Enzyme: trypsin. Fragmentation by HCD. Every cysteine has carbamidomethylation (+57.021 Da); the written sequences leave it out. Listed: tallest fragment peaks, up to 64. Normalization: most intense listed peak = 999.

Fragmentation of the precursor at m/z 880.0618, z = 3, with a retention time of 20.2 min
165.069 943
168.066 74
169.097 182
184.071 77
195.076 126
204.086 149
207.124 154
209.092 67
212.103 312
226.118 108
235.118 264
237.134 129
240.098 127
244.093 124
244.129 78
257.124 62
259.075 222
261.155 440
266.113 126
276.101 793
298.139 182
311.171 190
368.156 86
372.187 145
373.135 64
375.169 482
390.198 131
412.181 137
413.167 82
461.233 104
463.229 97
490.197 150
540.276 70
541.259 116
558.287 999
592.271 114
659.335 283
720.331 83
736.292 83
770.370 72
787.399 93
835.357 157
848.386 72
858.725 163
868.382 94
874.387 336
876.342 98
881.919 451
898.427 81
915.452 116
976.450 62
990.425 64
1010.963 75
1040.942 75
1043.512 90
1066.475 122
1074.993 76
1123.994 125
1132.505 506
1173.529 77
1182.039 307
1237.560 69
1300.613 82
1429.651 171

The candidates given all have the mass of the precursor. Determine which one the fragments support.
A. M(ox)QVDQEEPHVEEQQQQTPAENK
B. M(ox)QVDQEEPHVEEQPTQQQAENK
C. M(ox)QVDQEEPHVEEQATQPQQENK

A
b and y ions matched in the spectrum: 21 for A, 15 for B and 15 for C.

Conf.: confident
Identified fragments: internal PA = 169.10, internal PH-CO = 207.12, b2-CH4SO = 212.10, internal PH = 235.12, internal HV = 237.13, internal DQ = 244.09, y2-NH3 = 244.13, internal QQ = 257.12, b2-NH3 = 259.08, y2 = 261.16, b2 = 276.10, internal PAE = 298.14, b3-CH4SO = 311.17, y3-H2O = 372.19, internal DQE = 373.14, b3 = 375.17, y3 = 390.20, internal PAEN = 412.18, y4 = 461.23, internal EPHV = 463.23, b4 = 490.20, y5-H2O = 540.28, y5-NH3 = 541.26, y5 = 558.29, internal PHVEE = 592.27, y6 = 659.34, internal PHVEEQ = 720.33, y7-NH3 = 770.37, y7 = 787.40, prec-CH4SO^3 = 858.73, prec-NH3^3 = 874.39, b7 = 876.34, y15^2 = 881.92, y8-NH3 = 898.43, y8 = 915.45, b16^2 = 990.43, y17^2 = 1010.96, b17^2 = 1040.94, y9 = 1043.51, y18-NH3^2 = 1066.48, y18^2 = 1074.99, y19-NH3^2 = 1123.99, y19^2 = 1132.51, y20-NH3^2 = 1173.53, y20^2 = 1182.04, y21-NH3^2 = 1237.56, y11 = 1300.61, y12 = 1429.65